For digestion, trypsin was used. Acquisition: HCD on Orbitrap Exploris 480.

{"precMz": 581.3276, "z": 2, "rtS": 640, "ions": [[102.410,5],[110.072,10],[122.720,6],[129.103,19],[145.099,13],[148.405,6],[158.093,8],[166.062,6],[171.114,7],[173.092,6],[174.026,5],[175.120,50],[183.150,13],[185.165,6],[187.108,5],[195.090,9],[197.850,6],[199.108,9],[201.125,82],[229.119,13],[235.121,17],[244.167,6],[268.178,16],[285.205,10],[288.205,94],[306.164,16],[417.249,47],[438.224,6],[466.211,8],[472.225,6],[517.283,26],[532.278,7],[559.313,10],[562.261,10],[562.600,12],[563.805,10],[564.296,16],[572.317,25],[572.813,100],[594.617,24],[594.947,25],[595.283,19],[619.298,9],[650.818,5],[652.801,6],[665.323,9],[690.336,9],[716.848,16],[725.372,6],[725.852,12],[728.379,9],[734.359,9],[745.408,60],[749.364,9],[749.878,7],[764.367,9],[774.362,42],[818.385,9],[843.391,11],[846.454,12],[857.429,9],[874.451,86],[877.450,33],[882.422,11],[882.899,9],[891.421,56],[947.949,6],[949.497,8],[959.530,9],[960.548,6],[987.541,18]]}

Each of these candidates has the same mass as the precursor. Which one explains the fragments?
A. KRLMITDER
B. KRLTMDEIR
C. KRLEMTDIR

Candidate B, KRLTMDEIR. Matching the b and y ions to the spectrum gives 6 for A, 11 for B and 8 for C.

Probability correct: 0.99
Ion assignments:
572.813	precursor-NH3²⁺
288.205	y2
874.451	b7
745.408	b6
175.120	y1
417.249	y3
877.450	y7
517.283	y8²⁺
987.541	b8
268.178	b2-NH3
846.454	a7
285.205	b2
764.367	y6
857.429	b7-NH3
728.379	b6-NH3
158.093	y1-NH3
532.278	y4